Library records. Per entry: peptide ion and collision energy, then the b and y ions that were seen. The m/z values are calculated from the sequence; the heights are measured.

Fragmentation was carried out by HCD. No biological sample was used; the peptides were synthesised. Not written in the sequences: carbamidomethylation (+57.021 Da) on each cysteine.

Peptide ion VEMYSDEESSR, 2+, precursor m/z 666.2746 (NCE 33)
175.12 5 "y1"
229.12 100 "b2"
262.15 3 "y2"
349.18 10 "y3"
360.16 13 "b3"
478.23 11 "y4"
486.70 2 "y8++"
607.27 25 "y5"
722.30 20 "y6"
809.33 78 "y7"
972.39 63 "y8"
1103.43 66 "y9"
1232.47 9 "y10"

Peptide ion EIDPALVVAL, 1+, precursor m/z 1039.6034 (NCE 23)
514.36 3 "y5"
526.25 7 "b5"
639.33 37 "b6"
682.45 15 "y7"
738.40 100 "b7"
797.48 3 "y8"
837.47 95 "b8"
908.51 58 "b9"

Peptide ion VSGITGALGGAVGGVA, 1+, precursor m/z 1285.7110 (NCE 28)
458.26 14 "b5"
530.29 17 "y7"
586.32 61 "b7"
587.31 57 "y8"
699.40 72 "b8"
700.40 52 "y9"
756.43 34 "b9"
771.44 13 "y10"
813.45 100 "b10"
828.46 19 "y11"
929.51 22 "y12"
1196.66 31 "b15"

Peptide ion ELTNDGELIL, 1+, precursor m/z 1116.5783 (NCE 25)
243.13 3 "b2"
573.25 19 "b5"
630.27 22 "b6"
759.32 49 "b7"
773.40 4 "y7"
872.40 100 "b8"
874.45 8 "y8"
985.48 67 "b9"

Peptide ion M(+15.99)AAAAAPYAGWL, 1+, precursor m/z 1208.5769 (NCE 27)
219.08 2 "b2"
290.12 4 "b3"
318.18 1 "y2"
361.15 6 "b4"
432.19 14 "b5"
446.24 5 "y4"
503.23 24 "b6"
600.28 2 "b7"
706.36 100 "y6"
763.34 9 "b8"
777.39 21 "y7"
834.38 11 "b9"
848.43 2 "y8"
891.40 6 "b10"
919.47 2 "y9"
990.50 1 "y10"
1077.48 8 "b11"

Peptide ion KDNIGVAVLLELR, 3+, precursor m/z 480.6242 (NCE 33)
175.12 15 "y1"
244.13 3 "b2"
264.64 4 "b5++"
265.67 5 "y4++"
288.20 42 "y2"
314.18 4 "b6++"
322.21 6 "y5++"
349.70 7 "b7++"
358.17 4 "b3"
399.23 5 "b8++"
417.25 50 "y3"
471.26 6 "b4"
528.28 23 "b5"
530.33 100 "y4"
627.35 35 "b6"
643.41 82 "y5"
698.38 47 "b7"
742.48 18 "y6"
797.45 25 "b8"
813.52 9 "y7"
910.54 4 "b9"

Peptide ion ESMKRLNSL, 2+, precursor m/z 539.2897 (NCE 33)
132.10 28 "y1"
217.08 31 "b2"
219.13 56 "y2"
333.18 6 "y3"
373.20 3 "b6++"
430.23 22 "b7++"
431.25 41 "y7++"
473.74 97 "b8++"
474.77 100 "y8++"
602.36 78 "y5"
632.32 16 "b5"
730.46 94 "y6"
745.40 12 "b6"
859.45 22 "b7"
861.50 69 "y7"
946.48 12 "b8"
948.53 22 "y8"

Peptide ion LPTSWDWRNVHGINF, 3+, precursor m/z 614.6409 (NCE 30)
166.09 29 "y1"
211.14 36 "b2"
280.13 60 "y2"
312.19 8 "b3"
399.22 5 "b4"
450.23 8 "y4"
571.80 95 "y9++"
629.31 5 "y10++"
696.84 14 "b11++"
700.33 26 "b6"
722.35 16 "y11++"
725.35 77 "b12++"
765.87 55 "y12++"
781.90 9 "b13++"
816.39 100 "y13++"
838.92 13 "b14++"
864.92 94 "y14++"
1257.61 5 "y10"

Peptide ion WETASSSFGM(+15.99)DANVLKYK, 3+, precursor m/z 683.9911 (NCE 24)
147.11 3 "y1"
310.18 6 "y2"
316.13 40 "b2"
417.18 6 "b3"
418.26 3 "y7++"
438.27 4 "y3"
488.21 1 "b4"
549.29 1 "y9++"
551.36 3 "y4"
577.80 4 "y10++"
650.42 1 "y5"
651.33 7 "y11++"
694.85 7 "y12++"
738.36 10 "y13++"
764.47 3 "y6"
781.88 21 "y14++"
817.40 24 "y15++"
835.50 2 "y7"
867.92 100 "y16++"
932.44 21 "y17++"
950.53 2 "y8"
952.43 2 "b17++"
1154.59 3 "y10"

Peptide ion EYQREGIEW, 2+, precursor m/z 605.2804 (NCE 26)
205.10 70 "y1"
293.11 7 "b2"
334.14 12 "y2"
577.27 6 "b4"
763.34 9 "b6"
789.39 13 "y6"
876.42 59 "b7"
917.45 22 "y7"
1005.46 100 "b8"

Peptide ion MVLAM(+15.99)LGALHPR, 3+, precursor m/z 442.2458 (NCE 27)
175.12 25 "y1"
231.12 55 "b2"
272.17 46 "y2"
325.69 5 "y6++"
344.20 4 "b3"
382.23 15 "y7++"
409.23 30 "y3"
415.24 7 "b4"
455.75 49 "y8++"
491.27 63 "y9++"
522.31 22 "y4"
547.81 100 "y10++"
593.35 24 "y5"
597.34 23 "y11++"
650.37 88 "y6"
763.46 57 "y7"
910.49 7 "y8"